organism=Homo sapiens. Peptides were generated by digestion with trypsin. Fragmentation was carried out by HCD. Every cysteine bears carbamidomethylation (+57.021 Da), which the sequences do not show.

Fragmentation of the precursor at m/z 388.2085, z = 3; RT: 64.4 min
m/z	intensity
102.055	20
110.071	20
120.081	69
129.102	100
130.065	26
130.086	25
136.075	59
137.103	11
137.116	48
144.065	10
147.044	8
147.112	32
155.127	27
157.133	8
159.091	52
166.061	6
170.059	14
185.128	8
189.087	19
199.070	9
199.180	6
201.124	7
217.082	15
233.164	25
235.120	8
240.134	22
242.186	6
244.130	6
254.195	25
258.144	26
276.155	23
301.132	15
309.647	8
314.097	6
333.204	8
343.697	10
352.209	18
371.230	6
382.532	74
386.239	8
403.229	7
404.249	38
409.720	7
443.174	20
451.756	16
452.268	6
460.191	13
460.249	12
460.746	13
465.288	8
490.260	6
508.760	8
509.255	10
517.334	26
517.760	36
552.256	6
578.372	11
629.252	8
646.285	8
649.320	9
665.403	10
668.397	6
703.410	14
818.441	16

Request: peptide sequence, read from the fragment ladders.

From precursor m/z 388.2085 and charge 3+, the neutral mass comes to 1161.604 Da.

y ions read from the C-terminal end; the starting point is water plus a proton (19.018):
y1 147.112: +128.094 = K
y2 276.155: +129.043 = E
y3 404.249: +128.094 = K
y4 517.334: +113.085 = L/I
y5 703.410: +186.076 = W
y6 818.441: +115.031 = D
MH+ exceeds the last y ion by 344.17, corresponding to an unread stretch

b series, read from the N-terminus, starting from a proton (1.007):
b2 244.130: +243.123 = a gap, perhaps D + K, or R + S
b? 646.285: +402.155 = an unread stretch

Joining the ladders at b 244.130 and y 818.441: 101.05 = T

From these steps alone: <gap 243.123>TDWLKEK. L stands for leucine or isoleucine, which have the same mass.

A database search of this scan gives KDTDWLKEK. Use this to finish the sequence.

- KD: calculated 243.122, observed 243.123
Peptide mass: 1161.603 Da (calculated).

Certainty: very strong, 99%
Matched peaks: 102.06 Imm-E, 129.10 y1-18, 130.09 y1-17, 147.11 y1, 159.09 Imm-W, 244.13 b2, 258.14 y2-18, 276.16 y2, 343.70 y5-17^2, 352.21 y5^2, 371.23 LKE internal, 382.53 precursor-17^3, 386.24 y3-18, 404.25 y3, 409.72 y6^2, 443.17 b4-17, 460.25 y7^2, 460.75 y7^2+i, 508.76 b8^2, 509.26 y8-17^2, 517.33 y4, 517.76 y8^2, 629.25 b5-17, 646.29 b5, 703.41 y5, 818.44 y6